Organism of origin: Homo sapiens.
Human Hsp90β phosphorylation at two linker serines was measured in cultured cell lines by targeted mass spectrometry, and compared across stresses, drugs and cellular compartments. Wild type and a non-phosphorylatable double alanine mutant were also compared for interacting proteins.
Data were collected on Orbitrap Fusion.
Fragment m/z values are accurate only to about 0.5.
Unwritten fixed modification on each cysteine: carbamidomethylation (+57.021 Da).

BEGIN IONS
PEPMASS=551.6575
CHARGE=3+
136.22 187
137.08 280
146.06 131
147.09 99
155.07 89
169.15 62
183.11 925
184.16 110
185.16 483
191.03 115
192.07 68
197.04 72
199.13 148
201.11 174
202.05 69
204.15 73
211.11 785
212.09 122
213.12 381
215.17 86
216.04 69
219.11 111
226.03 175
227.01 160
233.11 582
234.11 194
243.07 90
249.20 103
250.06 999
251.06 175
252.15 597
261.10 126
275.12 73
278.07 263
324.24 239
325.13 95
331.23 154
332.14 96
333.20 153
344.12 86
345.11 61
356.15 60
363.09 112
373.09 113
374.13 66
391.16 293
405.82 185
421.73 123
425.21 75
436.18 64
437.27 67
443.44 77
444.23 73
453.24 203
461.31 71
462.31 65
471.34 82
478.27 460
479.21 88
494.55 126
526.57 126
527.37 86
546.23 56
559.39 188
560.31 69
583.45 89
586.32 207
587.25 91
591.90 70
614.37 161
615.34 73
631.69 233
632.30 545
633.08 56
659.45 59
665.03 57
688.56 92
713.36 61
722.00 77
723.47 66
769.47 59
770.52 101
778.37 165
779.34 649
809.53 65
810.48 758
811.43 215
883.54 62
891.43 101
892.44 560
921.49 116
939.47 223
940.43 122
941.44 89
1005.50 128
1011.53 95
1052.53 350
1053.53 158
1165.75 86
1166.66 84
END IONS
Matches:
- NYLPLLEPVK(+8)PEPK(+8): secure
PTMs: a heavy SILAC label on K10 and a heavy SILAC label on K14
Chemical formula: C66[13C]12H125N13[15N]4O21
Mass error: -0.8 ppm
Protein match: RNA-binding protein 27 (RBM27, Q9P2N5)
Residues: 76-89
Organism: Homo sapiens
Residues the ladder does not order: N1-Y2
Ions assigned: 250.06 is a2 | 810.48 is y7 | 252.15 is y2 | 632.30 is y11^2 | 478.27 is y4 | 1052.53 is y9 | 391.16 is b3 | 137.08 is y1-H2O | 278.07 is b2 | 939.47 is y8 | 811.43 is y7 isotope | 405.82 is y7^2 | 614.37 is y5 | 1053.53 is y9 isotope | 191.03 is y3^2 | 363.09 is a3 or y3-H2O | 688.56 is y12^2 | 583.45 is y10^2 | 155.07 is y1 | 479.21 is y4 isotope | 1165.75 is y10 | 615.34 is y5 isotope | 713.36 is y6